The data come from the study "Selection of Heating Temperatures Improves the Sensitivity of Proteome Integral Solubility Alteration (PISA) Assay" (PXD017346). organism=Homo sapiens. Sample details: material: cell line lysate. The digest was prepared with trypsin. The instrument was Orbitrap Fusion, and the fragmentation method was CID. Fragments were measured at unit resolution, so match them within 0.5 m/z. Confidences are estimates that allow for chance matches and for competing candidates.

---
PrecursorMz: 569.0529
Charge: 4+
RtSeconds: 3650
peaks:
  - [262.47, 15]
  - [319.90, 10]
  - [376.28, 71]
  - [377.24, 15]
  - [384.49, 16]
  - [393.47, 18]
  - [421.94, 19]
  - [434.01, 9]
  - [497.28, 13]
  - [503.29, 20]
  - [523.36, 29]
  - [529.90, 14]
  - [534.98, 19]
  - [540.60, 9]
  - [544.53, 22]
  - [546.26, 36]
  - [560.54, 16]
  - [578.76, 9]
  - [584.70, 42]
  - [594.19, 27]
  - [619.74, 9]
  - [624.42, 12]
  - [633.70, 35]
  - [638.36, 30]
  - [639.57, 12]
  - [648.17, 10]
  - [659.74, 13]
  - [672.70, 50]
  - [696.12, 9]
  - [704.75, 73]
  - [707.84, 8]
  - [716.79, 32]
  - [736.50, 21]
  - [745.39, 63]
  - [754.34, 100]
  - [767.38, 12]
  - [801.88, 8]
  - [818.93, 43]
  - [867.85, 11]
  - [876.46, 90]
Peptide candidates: unidentified